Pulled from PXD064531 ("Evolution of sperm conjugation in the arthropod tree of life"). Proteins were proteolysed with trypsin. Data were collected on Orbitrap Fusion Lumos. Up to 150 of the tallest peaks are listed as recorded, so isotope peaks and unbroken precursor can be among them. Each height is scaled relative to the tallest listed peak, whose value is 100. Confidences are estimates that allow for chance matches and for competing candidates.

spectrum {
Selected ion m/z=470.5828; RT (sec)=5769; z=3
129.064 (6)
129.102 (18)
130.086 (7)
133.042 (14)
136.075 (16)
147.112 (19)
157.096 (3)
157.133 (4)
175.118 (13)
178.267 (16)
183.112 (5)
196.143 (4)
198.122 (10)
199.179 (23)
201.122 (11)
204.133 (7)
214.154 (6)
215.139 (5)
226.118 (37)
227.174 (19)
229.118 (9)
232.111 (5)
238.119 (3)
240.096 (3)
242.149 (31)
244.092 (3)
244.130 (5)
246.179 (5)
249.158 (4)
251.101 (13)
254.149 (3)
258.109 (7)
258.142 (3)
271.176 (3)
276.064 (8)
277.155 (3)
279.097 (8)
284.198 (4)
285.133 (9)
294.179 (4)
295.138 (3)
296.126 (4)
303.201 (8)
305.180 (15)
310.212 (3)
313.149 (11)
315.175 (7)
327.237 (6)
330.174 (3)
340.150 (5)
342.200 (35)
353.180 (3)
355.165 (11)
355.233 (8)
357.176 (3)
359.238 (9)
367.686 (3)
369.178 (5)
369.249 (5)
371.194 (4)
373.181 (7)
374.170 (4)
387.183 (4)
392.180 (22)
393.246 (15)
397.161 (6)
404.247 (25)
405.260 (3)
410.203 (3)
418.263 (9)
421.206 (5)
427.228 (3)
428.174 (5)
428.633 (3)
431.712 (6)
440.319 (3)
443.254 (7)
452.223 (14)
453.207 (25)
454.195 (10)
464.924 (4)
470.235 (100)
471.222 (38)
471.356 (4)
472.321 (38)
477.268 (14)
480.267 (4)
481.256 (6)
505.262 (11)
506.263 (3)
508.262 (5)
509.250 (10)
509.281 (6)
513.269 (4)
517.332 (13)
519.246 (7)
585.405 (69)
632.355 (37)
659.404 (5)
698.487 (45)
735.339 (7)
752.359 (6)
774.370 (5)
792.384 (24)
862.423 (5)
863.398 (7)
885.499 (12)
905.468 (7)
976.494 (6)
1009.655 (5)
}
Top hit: ILDYLC(cam)DLTGVK (prob. 99%)
Modifications: carbamidomethylation on C6
Formula: C63H104N14O20S
Intensity explained: 27%
Backbone bonds with an ion: 10 of 11
Neutral mass: 1408.727 Da
Order not shown by the fragments: none
Assignments: 129.102 -> y1-H2O, 130.086 -> y1-NH3, 133.042 -> immonium C(cam), 136.075 -> immonium Y, 147.112 -> y1, 199.179 -> a2, 227.174 -> b2, 246.179 -> y2, 258.142 -> TGV internal, 303.201 -> y3, 342.200 -> b3, 387.183 -> DLTG internal, 392.180 -> LDY internal, 404.247 -> y4, 477.268 -> a4, 505.262 -> b4, 506.263 -> b4+i, 517.332 -> y5, 632.355 -> y6, 774.370 -> y7-H2O, 792.384 -> y7, 905.468 -> y8
Further peaks fit a co-eluting peptide: QLFHPEQLITGK, 3+, precursor 470.93. Ions: 204.133 -> y2, 242.149 -> b2, 305.180 -> y3, 418.263 -> y4, 659.404 -> y6, 885.499 -> y8